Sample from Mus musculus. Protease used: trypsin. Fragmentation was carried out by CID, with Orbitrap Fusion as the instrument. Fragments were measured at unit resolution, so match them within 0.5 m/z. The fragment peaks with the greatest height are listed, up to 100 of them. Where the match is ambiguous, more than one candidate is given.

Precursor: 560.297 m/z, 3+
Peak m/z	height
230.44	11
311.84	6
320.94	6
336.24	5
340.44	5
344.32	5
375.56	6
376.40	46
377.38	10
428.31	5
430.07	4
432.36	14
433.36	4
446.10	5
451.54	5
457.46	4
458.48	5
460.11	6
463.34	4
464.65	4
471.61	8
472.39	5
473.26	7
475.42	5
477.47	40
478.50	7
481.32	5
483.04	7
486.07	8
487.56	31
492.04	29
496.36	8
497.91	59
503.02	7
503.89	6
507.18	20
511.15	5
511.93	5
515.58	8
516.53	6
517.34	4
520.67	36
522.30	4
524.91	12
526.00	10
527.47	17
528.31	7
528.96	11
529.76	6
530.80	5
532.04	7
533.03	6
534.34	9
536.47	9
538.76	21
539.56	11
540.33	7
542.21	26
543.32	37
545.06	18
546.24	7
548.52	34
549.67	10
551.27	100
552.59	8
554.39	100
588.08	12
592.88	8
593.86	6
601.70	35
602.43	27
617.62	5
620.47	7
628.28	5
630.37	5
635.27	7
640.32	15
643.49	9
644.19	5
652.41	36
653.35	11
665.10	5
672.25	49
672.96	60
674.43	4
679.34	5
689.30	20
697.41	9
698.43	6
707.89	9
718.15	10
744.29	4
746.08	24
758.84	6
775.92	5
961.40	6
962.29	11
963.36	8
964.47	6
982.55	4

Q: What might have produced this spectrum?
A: AQQHYPVSAGYTK(+229.16)
P(correct): 0.95
Competing matches: none close

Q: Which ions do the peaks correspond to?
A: 376.40 y1+ +K(+229.16), 477.47 y2+ +T, 640.32 y3+ +Y, 697.41 y4+ +G, 628.28 b5+, 982.55 b9+, 492.04 b9++, 520.67 b10++ +G, 601.70 b11++ +Y, 652.41 b12++ +T, 592.88 b11-H2O++, 643.49 b12-H2O++, 554.39 precursor-H2O+++, 377.38 y1+ isotope, 478.50 y2+ isotope

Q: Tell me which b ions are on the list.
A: b5, b9, b10, b11 and b12.

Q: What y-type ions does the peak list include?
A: y1, y2, y3 and y4.

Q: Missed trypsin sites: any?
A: No missed sites.

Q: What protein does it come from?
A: Lipoprotein lipase (Lpl, P11152), residues 117 to 129.